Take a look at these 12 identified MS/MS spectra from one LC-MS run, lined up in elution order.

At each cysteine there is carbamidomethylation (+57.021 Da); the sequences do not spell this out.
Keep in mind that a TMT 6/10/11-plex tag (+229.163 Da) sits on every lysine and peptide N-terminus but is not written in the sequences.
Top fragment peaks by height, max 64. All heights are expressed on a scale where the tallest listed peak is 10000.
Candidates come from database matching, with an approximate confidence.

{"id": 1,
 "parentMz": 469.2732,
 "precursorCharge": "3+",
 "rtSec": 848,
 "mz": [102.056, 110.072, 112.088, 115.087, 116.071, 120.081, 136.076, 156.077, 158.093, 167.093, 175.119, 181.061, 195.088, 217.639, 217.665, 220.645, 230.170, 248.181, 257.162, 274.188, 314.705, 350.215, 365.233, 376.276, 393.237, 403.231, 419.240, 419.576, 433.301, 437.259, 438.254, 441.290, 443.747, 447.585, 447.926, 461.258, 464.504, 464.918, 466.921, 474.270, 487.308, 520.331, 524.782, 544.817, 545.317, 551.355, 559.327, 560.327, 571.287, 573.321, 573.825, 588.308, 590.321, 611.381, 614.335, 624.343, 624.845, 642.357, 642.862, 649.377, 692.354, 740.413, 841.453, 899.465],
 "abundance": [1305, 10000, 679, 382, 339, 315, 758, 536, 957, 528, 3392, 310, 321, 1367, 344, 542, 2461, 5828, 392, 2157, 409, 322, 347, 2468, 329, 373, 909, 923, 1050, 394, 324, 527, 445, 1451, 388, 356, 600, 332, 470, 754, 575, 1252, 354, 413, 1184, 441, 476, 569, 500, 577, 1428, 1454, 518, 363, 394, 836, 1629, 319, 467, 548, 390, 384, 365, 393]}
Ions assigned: 102.056 (Imm-E), 112.088 (Imm-R-NH3), 230.170 (whole tag), 314.705 (b3++), 376.276 (y1), 433.301 (y2), 443.747 (b5++), 520.331 (y3), 611.381 (b3-NH3), 649.377 (y4), 740.413 (b4-NH3)
Putative peptide: RIEEESGK
Match confidence: 90%
Mods: only the fixed ones | Molecular formula: C54[13C]8H106N14[15N]2O20 | Mass error: -0.0 ppm

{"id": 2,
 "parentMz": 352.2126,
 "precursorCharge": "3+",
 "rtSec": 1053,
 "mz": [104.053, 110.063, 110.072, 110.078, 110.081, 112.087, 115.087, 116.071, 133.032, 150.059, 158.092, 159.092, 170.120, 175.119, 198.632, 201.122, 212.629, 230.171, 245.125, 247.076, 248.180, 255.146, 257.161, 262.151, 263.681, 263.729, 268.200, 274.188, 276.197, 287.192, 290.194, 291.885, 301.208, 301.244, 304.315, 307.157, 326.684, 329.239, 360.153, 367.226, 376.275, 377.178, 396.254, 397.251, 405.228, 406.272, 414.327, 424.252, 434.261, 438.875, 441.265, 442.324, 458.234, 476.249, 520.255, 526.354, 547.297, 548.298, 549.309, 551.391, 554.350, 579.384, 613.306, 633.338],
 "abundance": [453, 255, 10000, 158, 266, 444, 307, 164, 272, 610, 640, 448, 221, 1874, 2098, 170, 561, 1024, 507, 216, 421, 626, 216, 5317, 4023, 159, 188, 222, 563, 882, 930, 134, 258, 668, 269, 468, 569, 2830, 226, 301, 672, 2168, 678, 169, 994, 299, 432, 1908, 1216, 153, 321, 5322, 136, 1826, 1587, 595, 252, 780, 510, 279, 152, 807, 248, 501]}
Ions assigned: 110.072 (Imm-H), 112.087 (Imm-R-NH3), 158.092 (y1-NH3), 175.119 (y1), 230.171 (whole tag), 245.125 (y2-NH3), 262.151 (y2), 290.194 (b3++), 301.244 (a1), 307.157 (y5++), 329.239 (b1), 360.153 (y3-NH3), 377.178 (y3), 414.327 (a2), 442.324 (b2), 458.234 (y4-H2O), 476.249 (y4), 551.391 (a3), 579.384 (b3), 613.306 (y5)
Putative peptide: VLHVDSR
Match confidence: 99%
Mods: only the fixed ones | Molecular formula: C43[13C]4H80N13[15N]O13 | Mass error: +2.4 ppm

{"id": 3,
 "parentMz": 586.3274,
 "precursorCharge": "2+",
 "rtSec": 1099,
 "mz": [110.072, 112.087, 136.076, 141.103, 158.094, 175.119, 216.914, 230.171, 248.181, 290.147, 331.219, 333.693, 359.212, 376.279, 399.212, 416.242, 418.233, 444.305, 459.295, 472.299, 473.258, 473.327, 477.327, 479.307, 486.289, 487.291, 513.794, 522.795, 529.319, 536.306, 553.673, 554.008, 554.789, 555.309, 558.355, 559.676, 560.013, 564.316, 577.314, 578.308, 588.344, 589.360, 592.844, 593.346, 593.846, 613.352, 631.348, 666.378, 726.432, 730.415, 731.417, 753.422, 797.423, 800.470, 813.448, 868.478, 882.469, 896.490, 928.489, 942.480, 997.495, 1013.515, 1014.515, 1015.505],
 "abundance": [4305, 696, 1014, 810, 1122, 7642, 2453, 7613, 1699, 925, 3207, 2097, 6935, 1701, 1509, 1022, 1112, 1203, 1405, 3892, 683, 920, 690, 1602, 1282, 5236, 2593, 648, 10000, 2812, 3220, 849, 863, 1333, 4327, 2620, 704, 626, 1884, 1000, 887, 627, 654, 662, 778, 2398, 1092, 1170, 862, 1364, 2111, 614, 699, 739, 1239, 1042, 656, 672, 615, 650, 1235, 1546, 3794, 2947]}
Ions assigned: 110.072 (Imm-H), 112.087 (Imm-R-NH3), 158.094 (y1-NH3), 175.119 (y1), 230.171 (whole tag), 331.219 (a1), 333.693 (b4++), 359.212 (b1), 399.212 (b5++), 416.242 (b2), 529.319 (b3), 577.314 (prec-H2O++), 666.378 (b4), 797.423 (b5), 813.448 (y7), 896.490 (b6)
Putative peptide: EGIHMVTR
Match confidence: 98%
Mods: only the fixed ones | Molecular formula: C47[13C]4H87N14[15N]O14S | Mass error: +1.7 ppm

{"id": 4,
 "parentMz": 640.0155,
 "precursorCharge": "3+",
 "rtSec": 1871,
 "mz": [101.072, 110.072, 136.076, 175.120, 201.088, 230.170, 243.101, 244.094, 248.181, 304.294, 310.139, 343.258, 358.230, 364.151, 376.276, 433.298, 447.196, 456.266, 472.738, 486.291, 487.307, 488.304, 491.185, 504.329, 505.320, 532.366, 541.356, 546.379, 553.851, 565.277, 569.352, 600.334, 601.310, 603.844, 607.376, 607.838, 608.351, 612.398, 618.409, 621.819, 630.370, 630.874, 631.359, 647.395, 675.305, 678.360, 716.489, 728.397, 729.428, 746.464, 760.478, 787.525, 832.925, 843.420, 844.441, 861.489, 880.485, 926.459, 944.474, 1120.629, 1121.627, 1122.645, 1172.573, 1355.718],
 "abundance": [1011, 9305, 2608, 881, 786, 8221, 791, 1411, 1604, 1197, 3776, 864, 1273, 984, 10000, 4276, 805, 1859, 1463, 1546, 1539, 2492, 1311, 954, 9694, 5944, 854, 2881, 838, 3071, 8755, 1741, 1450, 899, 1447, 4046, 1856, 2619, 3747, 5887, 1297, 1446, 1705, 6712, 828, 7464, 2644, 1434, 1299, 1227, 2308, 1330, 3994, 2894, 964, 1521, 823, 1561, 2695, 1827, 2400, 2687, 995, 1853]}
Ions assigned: 101.072 (Imm-Q), 230.170 (whole tag), 358.230 (b1), 376.276 (y1), 486.291 (b2), 487.307 (y2-H2O), 505.320 (y2), 600.334 (b3), 618.409 (y3), 728.397 (b4), 729.428 (y4-NH3), 746.464 (y4), 843.420 (b5), 861.489 (y5), 926.459 (b6-H2O), 944.474 (b6), 1172.573 (b8)
Putative peptide: QQNQDTLDQLEK
Match confidence: 99%
Mods: only the fixed ones | Molecular formula: C75[13C]8H138N20[15N]2O29 | Mass error: +2.0 ppm

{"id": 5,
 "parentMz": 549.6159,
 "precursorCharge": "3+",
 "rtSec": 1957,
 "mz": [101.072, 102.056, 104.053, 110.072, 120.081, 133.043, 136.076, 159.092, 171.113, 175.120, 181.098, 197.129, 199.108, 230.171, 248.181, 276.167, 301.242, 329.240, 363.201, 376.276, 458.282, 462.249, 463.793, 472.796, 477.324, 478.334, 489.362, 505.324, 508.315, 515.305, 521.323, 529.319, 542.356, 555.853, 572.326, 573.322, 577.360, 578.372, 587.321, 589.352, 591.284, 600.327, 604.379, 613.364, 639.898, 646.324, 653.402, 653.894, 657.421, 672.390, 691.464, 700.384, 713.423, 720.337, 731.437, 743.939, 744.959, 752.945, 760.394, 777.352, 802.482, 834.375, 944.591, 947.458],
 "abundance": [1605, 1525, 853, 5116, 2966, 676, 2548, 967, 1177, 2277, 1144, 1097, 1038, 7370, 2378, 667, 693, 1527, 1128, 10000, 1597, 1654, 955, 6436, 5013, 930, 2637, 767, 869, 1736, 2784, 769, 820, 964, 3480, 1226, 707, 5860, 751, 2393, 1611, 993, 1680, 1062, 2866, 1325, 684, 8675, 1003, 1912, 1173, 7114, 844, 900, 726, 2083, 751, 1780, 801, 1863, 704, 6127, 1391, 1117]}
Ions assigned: 101.072 (Imm-Q), 102.056 (Imm-E), 159.092 (Imm-W), 175.120 (y1), 230.171 (whole tag), 276.167 (y2), 301.242 (a1), 329.240 (b1), 458.282 (b2), 462.249 (y3), 515.305 (b3), 572.326 (b4), 591.284 (y4), 672.390 (a5), 700.384 (b5), 720.337 (y5), 777.352 (y6), 834.375 (y7), 947.458 (y8)
Putative peptide: VEGGQLGGEEWTR
Match confidence: 99%
Mods: only the fixed ones | Molecular formula: C68[13C]4H112N19[15N]O24 | Mass error: -0.3 ppm

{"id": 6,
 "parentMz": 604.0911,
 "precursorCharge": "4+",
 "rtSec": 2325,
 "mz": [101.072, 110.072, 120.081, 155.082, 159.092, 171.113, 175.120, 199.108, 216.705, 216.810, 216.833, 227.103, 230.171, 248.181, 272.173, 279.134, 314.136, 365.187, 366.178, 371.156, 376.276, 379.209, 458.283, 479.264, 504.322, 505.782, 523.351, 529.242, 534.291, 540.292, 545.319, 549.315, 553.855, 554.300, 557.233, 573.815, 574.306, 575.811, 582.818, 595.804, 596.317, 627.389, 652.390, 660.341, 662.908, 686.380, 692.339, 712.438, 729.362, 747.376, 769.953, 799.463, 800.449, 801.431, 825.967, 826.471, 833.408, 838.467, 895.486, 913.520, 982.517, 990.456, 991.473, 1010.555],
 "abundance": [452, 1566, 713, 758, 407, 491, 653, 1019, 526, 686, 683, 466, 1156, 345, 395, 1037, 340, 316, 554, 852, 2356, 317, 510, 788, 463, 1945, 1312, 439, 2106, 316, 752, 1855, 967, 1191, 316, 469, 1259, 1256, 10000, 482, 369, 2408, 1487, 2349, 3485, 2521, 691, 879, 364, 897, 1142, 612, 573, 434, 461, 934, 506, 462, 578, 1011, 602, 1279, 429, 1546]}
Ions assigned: 101.072 (Imm-Q), 110.072 (Imm-H), 120.081 (Imm-F), 175.120 (y1), 230.171 (whole tag), 272.173 (y2), 379.209 (QLH internal), 458.283 (b2), 504.322 (y6++), 545.319 (b3), 553.855 (y7++), 627.389 (y8++), 660.341 (b4), 662.908 (y9++), 712.438 (y10++), 729.362 (b5-H2O), 747.376 (b5), 769.953 (y11++), 990.456 (b7)
Putative peptide: DLSDSQDVAFVQLHKPR
Match confidence: 90%
Mods: only the fixed ones | Molecular formula: C101[13C]8H175N27[15N]2O32 | Mass error: +7.7 ppm

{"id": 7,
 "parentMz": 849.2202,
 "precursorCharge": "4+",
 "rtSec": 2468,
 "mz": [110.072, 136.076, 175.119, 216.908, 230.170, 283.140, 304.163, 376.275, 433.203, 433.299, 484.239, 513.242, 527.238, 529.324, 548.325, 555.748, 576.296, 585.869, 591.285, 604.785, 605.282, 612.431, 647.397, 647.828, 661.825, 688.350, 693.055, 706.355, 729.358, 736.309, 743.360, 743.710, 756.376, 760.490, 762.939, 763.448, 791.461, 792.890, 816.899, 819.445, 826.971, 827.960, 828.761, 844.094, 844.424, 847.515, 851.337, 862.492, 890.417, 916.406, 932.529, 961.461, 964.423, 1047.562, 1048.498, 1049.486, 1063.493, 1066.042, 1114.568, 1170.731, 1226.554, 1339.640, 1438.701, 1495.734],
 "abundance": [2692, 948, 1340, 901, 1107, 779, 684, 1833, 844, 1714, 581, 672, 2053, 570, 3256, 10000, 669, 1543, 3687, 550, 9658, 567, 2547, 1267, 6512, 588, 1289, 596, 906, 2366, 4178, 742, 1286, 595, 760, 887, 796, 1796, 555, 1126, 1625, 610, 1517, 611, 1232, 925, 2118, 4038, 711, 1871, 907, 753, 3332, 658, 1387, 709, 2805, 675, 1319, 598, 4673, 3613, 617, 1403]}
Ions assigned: 230.170 (whole tag), 376.275 (y1), 433.299 (y2), 529.324 (b6++), 585.869 (b7++), 762.939 (b11++), 763.448 (b11++ iso1), 791.461 (b12++), 826.971 (b13++), 862.492 (b14++), 1170.731 (b7)
Putative peptide: KGDGLQLPAADGAAPANAAGSANASLVNGK
Match confidence: 90%
Mods: only the fixed ones | Molecular formula: C137[13C]12H248N39[15N]3O47 | Mass error: -3.1 ppm
Probable co-eluting peptide: YYAECHGVIYVIDSTDEER, charge 3, m/z 850.07; its peaks: 175.119 (y1), 304.163 (y2), 433.203 (y3), 736.309 (y6), 756.376 (b4), 851.337 (y7), 916.406 (b5), 964.423 (y8), 1063.493 (y9), 1226.554 (y10), 1339.640 (y11), 1438.701 (y12), 1495.734 (y13)

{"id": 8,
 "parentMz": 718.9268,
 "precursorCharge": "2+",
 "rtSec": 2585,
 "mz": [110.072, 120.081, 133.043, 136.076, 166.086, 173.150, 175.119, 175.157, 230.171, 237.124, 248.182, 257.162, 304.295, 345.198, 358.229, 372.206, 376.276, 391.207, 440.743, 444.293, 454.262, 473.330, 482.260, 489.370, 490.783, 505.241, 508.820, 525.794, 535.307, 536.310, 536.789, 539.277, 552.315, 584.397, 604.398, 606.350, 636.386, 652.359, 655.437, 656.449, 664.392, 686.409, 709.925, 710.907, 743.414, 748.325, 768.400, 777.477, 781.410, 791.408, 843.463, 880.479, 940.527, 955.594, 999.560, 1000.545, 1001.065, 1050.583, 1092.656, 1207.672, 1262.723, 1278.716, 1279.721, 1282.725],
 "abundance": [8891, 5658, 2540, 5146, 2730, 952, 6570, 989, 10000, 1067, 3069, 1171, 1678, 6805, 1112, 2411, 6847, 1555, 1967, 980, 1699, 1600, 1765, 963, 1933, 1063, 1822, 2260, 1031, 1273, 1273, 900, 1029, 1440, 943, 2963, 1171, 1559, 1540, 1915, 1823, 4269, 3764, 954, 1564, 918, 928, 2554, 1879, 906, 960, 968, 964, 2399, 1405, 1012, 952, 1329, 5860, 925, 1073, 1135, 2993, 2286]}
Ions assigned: 110.072 (Imm-H), 175.119 (y1), 230.171 (whole tag), 257.162 (y2-NH3), 345.198 (b1), 391.207 (b5++), 440.743 (b6++), 444.293 (y4), 454.262 (a2), 482.260 (b2), 525.794 (b8++), 539.277 (b3), 652.359 (b4), 656.449 (y6), 709.925 (prec-H2O++), 781.410 (b5), 880.479 (b6), 955.594 (y9), 1050.583 (b8), 1092.656 (y10), 1262.723 (b10)
Putative peptide: DHGLEVLGLVR
Match confidence: 99%
Mods: only the fixed ones | Molecular formula: C61[13C]4H110N17[15N]O18 | Mass error: +2.8 ppm

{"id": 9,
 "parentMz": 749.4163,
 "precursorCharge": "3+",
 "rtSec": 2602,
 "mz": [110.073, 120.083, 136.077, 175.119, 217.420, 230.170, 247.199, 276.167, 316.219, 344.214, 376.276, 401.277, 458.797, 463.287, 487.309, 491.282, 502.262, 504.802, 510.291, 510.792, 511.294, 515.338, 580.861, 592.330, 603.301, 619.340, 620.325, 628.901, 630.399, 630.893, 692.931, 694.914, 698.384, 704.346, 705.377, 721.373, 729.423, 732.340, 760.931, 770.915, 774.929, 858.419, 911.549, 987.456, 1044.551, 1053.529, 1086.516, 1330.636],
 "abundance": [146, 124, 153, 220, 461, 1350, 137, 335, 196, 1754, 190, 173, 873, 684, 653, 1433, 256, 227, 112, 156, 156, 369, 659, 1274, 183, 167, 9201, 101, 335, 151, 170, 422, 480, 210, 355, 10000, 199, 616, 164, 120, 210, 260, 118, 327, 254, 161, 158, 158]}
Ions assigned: 175.119 (y1), 230.170 (whole tag), 276.167 (y2), 458.797 (b4++), 502.262 (y4), 515.338 (b5++), 580.861 (b6++), 630.399 (b7++), 694.914 (b8++), 698.384 (y6), 774.929 (b9++), 858.419 (y7), 987.456 (y8), 1086.516 (y9), 1330.636 (y11)
Putative peptide: KLTDIMVECPVPETR
Match confidence: 90%
Mods: only the fixed ones | Molecular formula: C92[13C]8H170N22[15N]2O29S2 | Mass error: +2.4 ppm

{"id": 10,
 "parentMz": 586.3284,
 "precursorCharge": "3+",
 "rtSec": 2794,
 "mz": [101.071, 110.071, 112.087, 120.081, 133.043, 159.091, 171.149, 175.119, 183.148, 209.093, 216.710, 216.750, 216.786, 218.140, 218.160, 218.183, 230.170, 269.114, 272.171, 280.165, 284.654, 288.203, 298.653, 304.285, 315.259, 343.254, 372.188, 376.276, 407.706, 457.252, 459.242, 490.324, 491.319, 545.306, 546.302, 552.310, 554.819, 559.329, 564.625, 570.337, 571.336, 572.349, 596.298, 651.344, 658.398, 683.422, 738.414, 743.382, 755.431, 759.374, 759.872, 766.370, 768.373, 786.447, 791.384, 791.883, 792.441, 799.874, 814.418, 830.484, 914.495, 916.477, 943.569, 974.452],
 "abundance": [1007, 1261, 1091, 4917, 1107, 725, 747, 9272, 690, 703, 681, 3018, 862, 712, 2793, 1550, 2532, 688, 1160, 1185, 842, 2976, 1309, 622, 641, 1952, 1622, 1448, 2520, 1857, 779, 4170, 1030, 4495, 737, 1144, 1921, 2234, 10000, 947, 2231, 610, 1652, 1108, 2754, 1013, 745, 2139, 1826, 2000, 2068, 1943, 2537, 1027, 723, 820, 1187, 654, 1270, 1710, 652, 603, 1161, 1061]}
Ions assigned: 101.071 (Imm-Q), 110.071 (Imm-H), 112.087 (Imm-R-NH3), 120.081 (Imm-F), 175.119 (y1), 230.170 (whole tag), 298.653 (b3++), 372.188 (b4++), 407.706 (b5++), 457.252 (y4), 459.242 (b2), 570.337 (y5), 596.298 (b3), 683.422 (y6), 830.484 (y7), 943.569 (y8)
Putative peptide: DNHFAIFIIPQGR
Match confidence: 99%
Mods: only the fixed ones | Molecular formula: C79[13C]4H126N21[15N]O20 | Mass error: +0.6 ppm
Probable co-eluting peptide: ELSVQCAGDWLPR, charge 3, m/z 587.31; its peaks: 272.171 (y2), 559.329 (b3), 571.336 (y4), 658.398 (b4), 743.382 (y6), 814.418 (y7), 974.452 (y8)

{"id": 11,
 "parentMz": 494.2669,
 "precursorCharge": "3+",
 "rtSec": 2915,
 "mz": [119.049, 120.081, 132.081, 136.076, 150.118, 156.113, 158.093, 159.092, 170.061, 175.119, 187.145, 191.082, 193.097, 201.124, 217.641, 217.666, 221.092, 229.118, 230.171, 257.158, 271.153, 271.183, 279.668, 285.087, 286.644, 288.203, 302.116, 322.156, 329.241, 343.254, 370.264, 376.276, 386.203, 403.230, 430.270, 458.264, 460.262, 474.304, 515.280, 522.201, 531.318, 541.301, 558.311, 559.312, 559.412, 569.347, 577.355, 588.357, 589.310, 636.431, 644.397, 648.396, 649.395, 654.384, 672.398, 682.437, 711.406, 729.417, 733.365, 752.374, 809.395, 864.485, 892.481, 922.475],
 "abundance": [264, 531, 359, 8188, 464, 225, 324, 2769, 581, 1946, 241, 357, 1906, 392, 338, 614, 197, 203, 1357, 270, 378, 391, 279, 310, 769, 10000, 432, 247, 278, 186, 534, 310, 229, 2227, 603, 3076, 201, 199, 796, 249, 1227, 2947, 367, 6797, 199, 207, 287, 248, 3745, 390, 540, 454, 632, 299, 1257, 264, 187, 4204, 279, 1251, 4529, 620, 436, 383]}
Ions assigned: 136.076 (Imm-Y), 158.093 (y1-NH3), 159.092 (Imm-W), 175.119 (y1), 193.097 (GY-CO internal), 201.124 (DI-CO internal), 221.092 (GY internal), 229.118 (DI internal), 230.171 (whole tag), 286.644 (y4-NH3++), 288.203 (y2), 302.116 (WD internal), 386.203 (y3-NH3), 403.230 (y3), 430.270 (a2), 458.264 (b2), 522.201 (GYWD internal), 531.318 (a3), 541.301 (b3-H2O), 559.312 (b3), 589.310 (y4), 644.397 (a4), 654.384 (b4-H2O), 672.398 (b4), 711.406 (b5-H2O), 729.417 (b5), 752.374 (y5), 809.395 (y6), 864.485 (a6), 892.481 (b6), 922.475 (y7)
Putative peptide: PMTLGYWDIR
Match confidence: 99%
Mods: only the fixed ones | Molecular formula: C66[13C]4H106N15[15N]O17S | Mass error: +2.8 ppm

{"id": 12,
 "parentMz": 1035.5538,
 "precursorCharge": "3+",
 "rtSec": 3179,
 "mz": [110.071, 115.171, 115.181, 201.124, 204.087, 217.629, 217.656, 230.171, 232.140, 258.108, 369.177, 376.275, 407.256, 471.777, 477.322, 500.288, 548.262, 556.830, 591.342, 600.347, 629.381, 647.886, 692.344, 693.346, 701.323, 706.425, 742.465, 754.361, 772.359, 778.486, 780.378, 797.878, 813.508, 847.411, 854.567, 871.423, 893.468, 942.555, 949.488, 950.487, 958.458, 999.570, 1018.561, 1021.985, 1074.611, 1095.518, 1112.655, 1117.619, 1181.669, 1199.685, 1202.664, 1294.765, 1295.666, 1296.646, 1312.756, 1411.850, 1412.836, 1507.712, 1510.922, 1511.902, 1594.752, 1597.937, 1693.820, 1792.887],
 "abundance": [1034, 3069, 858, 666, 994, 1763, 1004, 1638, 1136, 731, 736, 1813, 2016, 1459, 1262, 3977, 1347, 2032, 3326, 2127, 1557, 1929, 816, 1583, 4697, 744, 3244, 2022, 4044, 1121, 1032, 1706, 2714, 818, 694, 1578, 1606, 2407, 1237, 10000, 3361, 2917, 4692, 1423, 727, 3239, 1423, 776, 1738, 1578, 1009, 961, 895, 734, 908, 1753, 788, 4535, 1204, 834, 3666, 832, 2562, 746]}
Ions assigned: 110.071 (Imm-H), 201.124 (LS internal), 230.171 (whole tag), 232.140 (y2), 258.108 (AEG internal), 548.262 (y10++), 629.381 (b4), 701.323 (y6), 742.465 (b5), 754.361 (y14++), 772.359 (y7), 797.878 (y15++), 813.508 (b6), 847.411 (y16++), 871.423 (y8), 942.555 (b7), 958.458 (y9), 999.570 (b8), 1095.518 (y10), 1112.655 (b9), 1117.619 (b20++), 1181.669 (b10-H2O), 1199.685 (b10), 1202.664 (b22++), 1294.765 (b11-H2O), 1312.756 (b11), 1411.850 (b12), 1507.712 (y14), 1510.922 (b13), 1594.752 (y15), 1597.937 (b14), 1693.820 (y16), 1792.887 (y17)
Putative peptide: TANLLAEGLSLVVSPDSIHSVAPENEGR
Match confidence: 99%
Mods: only the fixed ones | Molecular formula: C131[13C]4H223N36[15N]O46 | Mass error: +1.4 ppm

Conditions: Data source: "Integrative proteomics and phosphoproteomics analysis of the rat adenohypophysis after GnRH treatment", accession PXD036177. The sample originates from Rattus norvegicus. Digest: trypsin. Fragmentation was carried out by HCD, with Q Exactive HF as the instrument.